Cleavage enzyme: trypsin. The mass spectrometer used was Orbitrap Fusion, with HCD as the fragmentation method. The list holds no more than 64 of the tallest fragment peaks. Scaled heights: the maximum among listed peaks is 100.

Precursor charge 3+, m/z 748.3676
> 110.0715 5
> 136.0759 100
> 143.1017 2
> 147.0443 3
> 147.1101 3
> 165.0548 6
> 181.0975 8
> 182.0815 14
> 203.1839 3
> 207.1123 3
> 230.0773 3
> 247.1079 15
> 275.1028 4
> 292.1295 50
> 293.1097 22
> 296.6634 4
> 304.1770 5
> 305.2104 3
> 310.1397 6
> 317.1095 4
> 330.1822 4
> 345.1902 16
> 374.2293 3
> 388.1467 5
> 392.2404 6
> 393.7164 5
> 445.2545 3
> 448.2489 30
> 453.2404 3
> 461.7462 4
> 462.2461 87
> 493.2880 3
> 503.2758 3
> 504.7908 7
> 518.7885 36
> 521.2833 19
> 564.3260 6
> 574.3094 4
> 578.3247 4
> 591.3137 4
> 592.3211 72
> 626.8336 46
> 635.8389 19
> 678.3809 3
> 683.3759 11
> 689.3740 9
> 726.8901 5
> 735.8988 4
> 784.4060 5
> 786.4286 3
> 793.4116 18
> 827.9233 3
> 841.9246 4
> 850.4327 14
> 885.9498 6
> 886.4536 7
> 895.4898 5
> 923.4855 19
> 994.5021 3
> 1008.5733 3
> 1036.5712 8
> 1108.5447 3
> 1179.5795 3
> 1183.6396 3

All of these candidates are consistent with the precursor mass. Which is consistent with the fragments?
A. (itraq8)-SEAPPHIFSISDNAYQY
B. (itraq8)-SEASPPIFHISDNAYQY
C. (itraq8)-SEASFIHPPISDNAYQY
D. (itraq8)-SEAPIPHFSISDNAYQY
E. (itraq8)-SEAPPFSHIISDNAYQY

A ((itraq8)-SEAPPHIFSISDNAYQY). Tally of matched b and y ions: 17 for A, 10 for B, 10 for C, 14 for D and 12 for E.

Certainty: 99%
Fragment matches: 136.0759: Imm-Y, 462.2461: b6++, 592.3211: b3, 292.1295: y2-H2O, 626.8336: b9-H2O++, 518.7885: b7++, 293.1097: y2-NH3, 635.8389: b9++, 923.4855: b6, 521.2833: b2, 793.4116: b12++, 182.0815: y1, 850.4327: b13++, 683.3759: b10-H2O++, 689.3740: b4, 1036.5712: b7, 886.4536: b14++ isotope, 310.1397: y2, 564.3260: a3, 392.2404: b1, 885.9498: b14++, 784.4060: b12-H2O++, 388.1467: int SDNA, 110.0715: Imm-H, 726.8901: b11-H2O++, 895.4898: a6, 841.9246: b13-NH3++, 574.3094: b3-H2O, 317.1095: int SDN, 735.8988: b11++, 445.2545: int PPHI, 493.2880: a2, 786.4286: b5, 230.0773: int DN, 305.2104: tag ion, 503.2758: b2-H2O, 1008.5733: a7, 453.2404: b6-H2O++, 1183.6396: b8